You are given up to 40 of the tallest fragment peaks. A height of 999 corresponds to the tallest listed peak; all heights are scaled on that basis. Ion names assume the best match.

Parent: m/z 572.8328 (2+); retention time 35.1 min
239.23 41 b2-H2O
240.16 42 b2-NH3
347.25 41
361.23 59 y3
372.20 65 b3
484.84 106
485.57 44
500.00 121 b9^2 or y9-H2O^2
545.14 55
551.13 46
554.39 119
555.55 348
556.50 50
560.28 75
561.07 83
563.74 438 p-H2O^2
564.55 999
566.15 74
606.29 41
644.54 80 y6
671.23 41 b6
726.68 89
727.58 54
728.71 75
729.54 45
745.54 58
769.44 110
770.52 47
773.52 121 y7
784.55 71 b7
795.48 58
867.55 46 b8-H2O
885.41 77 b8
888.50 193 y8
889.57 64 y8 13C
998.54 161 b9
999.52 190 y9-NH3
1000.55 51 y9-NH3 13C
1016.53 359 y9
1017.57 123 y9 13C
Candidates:
  KQDEGLLTIK	99%
Precursor error: +1.0 ppm
Intensity explained: 47%
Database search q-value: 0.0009

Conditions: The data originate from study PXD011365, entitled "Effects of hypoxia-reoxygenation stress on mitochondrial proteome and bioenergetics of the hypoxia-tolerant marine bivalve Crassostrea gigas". Material from Magallana gigas was analysed. Conditions of this sample: material: gill mitochondria. Enzyme: trypsin. Fragmentation = CID. Fragment masses are of low resolution, good to about 0.5 m/z.